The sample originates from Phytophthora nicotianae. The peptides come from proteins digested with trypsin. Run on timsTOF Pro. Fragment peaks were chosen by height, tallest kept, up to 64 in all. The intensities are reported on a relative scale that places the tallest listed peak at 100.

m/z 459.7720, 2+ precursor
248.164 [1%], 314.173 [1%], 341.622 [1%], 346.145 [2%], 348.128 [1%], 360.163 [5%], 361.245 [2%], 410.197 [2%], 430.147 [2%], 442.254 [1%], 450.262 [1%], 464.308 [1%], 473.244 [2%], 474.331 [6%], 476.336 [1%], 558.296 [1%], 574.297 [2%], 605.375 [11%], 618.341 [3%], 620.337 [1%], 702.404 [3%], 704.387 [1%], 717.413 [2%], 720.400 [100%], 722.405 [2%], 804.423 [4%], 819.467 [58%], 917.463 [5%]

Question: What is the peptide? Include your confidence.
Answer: VVDMLITK - 0.99

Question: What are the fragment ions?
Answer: {"y2": 248.164, "b3": 314.173, "internal VDM": 346.145, "internal DML": 360.163, "y3": 361.245, "internal DMLI": 473.244, "y4": 474.331, "b5": 558.296, "y5": 605.375, "y6": 720.400, "y7": 819.467}

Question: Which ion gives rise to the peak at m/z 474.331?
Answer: The signal at m/z 474.331 is annotated y4: the last 4 residues (LITK), charge 1+.

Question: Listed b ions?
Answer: b3 and b5.

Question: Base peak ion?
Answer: mz=720.400; ion=y6; description=the last 6 residues (DMLITK), charge 1+

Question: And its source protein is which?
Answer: Alpha-glucosidase YihQ (AM587_10015510, A0A0W8BGW2), residues 65 to 72 (other genes whose proteins hold it: 1).